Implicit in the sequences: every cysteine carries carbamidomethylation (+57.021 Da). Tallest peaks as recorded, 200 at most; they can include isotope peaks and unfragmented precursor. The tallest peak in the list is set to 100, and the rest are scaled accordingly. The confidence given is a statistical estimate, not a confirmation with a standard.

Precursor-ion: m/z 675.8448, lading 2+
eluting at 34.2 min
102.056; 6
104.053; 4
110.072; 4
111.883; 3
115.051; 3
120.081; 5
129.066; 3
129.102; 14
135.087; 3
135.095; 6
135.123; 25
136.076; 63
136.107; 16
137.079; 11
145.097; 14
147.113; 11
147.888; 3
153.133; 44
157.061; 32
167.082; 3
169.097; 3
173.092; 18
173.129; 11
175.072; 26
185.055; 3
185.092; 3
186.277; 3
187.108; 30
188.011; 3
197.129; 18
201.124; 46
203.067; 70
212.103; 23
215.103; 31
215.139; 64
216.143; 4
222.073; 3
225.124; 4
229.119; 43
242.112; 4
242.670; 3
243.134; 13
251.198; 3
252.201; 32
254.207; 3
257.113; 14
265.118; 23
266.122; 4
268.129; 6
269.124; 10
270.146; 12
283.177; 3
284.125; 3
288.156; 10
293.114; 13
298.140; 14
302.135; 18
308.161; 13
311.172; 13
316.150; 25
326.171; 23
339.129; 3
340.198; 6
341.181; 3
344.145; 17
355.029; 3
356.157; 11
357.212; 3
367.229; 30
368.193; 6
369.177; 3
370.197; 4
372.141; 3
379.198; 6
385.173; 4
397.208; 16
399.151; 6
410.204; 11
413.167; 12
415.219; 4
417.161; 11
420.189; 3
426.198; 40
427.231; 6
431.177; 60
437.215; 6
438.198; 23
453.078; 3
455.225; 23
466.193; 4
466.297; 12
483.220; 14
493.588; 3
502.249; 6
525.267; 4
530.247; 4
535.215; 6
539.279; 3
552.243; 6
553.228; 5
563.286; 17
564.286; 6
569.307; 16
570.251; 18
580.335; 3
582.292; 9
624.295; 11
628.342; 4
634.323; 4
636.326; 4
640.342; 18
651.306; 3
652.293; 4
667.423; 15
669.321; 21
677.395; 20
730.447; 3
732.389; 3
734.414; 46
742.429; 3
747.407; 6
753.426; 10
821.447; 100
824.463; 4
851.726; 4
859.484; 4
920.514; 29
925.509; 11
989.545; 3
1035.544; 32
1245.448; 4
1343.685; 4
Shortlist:
1) SDIDVSGPNVDVK(+6.02) - confident
Mods: a heavy SILAC label on K13
Calculated monoisotopic mass: 1349.6770 Da
Share of listed intensity explained: 41%
Protein match: AHNAK nucleoprotein (Ahnak, E9Q616)
Residues: 903-915
Species: Mus musculus
Measured neutral mass: 1349.675 Da
Residues the ladder does not order: S1-D2, G7-P8
Explained peaks:
  821.447 y8
  203.067 b2
  431.177 b4
  734.414 y7
  153.133 y1
  426.198 internal PNVD
  252.201 y2
  1035.544 y10
  367.229 y3
  920.514 y9
  175.072 a2
  135.123 y1-H2O
  316.150 b3
  302.135 internal DVS
  344.145 internal DID
  136.107 y1-NH3
  298.140 b3-H2O
  311.172 internal PNV
  413.167 b4-H2O
  466.297 y4
  356.157 internal SGPN
  288.156 a3
  269.124 internal GPN
  368.193 internal GPNV
  502.249 a5
  525.267 internal PNVDV
  415.219 internal IDVS
  530.247 b5
  242.112 internal SGP
  284.125 internal DVS-H2O
  580.335 y5
  341.181 internal VSGP
  185.055 b2-H2O

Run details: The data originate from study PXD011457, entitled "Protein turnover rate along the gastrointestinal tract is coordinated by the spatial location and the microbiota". The sample originates from Mus musculus. The sample: treatment: germ-free. Proteolysis: trypsin. Fragmentation used: HCD.